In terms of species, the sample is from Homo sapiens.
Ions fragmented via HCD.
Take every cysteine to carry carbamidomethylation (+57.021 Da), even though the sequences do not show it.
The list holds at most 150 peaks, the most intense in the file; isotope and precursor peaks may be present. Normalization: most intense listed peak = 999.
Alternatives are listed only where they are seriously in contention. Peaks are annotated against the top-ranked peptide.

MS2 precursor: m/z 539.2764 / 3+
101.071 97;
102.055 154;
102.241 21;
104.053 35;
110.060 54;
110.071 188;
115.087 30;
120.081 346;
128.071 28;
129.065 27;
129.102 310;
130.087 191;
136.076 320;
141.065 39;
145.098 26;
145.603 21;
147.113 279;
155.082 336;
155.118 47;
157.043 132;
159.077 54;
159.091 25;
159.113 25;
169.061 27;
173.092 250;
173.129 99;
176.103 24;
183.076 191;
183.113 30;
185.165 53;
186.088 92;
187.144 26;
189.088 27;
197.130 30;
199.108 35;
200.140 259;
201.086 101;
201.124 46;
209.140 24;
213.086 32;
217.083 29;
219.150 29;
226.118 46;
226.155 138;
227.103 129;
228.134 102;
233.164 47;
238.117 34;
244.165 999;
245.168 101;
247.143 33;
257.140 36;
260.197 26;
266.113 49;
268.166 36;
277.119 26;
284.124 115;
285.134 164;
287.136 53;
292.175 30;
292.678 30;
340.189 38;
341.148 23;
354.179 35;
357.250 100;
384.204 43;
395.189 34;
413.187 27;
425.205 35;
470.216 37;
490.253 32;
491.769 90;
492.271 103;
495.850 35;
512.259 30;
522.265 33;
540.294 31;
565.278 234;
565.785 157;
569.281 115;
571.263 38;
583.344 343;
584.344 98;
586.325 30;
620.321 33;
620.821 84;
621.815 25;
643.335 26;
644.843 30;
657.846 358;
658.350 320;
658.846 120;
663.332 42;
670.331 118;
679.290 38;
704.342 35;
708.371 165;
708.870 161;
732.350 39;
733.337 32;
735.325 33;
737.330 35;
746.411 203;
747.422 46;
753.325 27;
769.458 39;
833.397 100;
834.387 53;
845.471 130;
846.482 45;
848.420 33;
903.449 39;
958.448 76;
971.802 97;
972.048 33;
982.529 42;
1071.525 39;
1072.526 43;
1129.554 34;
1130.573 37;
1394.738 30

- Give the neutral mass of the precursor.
  1614.807 Da, calculated as (m/z − 1.00728) × 3.

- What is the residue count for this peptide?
  It contains 14 residues.

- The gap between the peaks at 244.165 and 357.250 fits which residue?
  The distance between the peaks is 113.085, which fits the residue mass of leucine or isoleucine (L/I), 113.084.

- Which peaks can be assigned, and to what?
  m/z 101.071: imm Q
m/z 102.055: a1
m/z 110.071: imm H
m/z 120.081: imm F
m/z 129.102: y1-H2O
m/z 130.087: y1-NH3
m/z 136.076: imm Y
m/z 141.065: internal TG-H2O
m/z 147.113: y1
m/z 159.077: internal TG
m/z 173.092: a2
m/z 183.076: b2-H2O
m/z 186.088: internal GQ
m/z 199.108: internal PE-CO
m/z 201.086: b2
m/z 226.155: y2-H2O
m/z 227.103: internal PE
m/z 244.165: y2
m/z 245.168: y2 isotope
m/z 257.140: internal FH-CO
m/z 284.124: b3-H2O
m/z 285.134: internal FH
m/z 287.136: internal TGQ
m/z 292.175: y5²⁺
m/z 340.189: internal PEL
m/z 341.148: b4-H2O
m/z 357.250: y3
m/z 384.204: internal FHV
m/z 470.216: internal GQFH
m/z 491.769: y8²⁺
m/z 492.271: y8²⁺ isotope
m/z 512.259: internal QFHV
m/z 583.344: y5
m/z 584.344: y5 isotope
m/z 620.321: y10-H2O²⁺
m/z 620.821: y10-NH3²⁺
m/z 657.846: y11²⁺
m/z 658.350: y11²⁺ isotope
m/z 658.846: y11²⁺ 2nd isotope
m/z 708.371: y12²⁺
m/z 708.870: y12²⁺ isotope
m/z 746.411: y6
m/z 753.325: b7-H2O
m/z 845.471: y7
m/z 846.482: y7 isotope
m/z 982.529: y8

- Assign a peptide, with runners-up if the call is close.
  EATGQFHVYPELPK (prob. 99%)

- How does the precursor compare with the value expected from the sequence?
  We calculate m/z 539.2753, so the error is +2.0 ppm.